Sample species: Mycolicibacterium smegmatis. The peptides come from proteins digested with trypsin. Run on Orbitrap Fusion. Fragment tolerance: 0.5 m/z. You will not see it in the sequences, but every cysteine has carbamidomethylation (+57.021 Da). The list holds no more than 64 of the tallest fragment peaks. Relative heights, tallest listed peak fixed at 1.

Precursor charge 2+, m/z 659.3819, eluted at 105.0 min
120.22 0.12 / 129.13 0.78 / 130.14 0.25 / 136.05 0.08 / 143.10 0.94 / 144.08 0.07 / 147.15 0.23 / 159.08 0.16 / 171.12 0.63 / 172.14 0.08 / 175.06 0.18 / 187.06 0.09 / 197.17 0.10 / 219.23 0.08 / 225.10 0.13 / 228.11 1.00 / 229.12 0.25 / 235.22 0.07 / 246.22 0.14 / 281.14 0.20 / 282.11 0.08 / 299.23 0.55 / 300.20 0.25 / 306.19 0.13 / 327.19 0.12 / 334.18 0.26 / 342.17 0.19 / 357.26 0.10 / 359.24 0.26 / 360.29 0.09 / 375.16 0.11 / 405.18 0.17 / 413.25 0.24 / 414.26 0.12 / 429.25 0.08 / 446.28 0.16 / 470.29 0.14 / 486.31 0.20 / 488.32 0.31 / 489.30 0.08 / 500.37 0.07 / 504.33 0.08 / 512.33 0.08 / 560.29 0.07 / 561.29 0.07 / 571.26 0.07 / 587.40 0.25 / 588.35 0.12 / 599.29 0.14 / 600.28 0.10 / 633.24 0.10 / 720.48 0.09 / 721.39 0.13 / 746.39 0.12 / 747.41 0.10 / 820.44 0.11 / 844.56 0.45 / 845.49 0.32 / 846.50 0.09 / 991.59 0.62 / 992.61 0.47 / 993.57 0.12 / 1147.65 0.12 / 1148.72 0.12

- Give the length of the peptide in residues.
  12 residues in total.

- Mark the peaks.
  147.15 is y1, 246.22 is y2, 359.24 is y3, 488.32 is y4, 587.40 is y5, 844.56 is y7, 991.59 is y8, 1147.65 is y10, 171.12 is b2, 228.11 is b3, 327.19 is b4, 129.13 is y1-H2O, 470.29 is y4-H2O, 143.10 is a2, 299.23 is a4, 446.28 is a5, 120.22 is immonium F, 159.08 is immonium W, 360.29 is y3 iso1, 489.30 is y4 iso1, 588.35 is y5 iso1, 992.61 is y8 iso1

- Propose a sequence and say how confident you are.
  GLGVFWAVELVK, probability 99%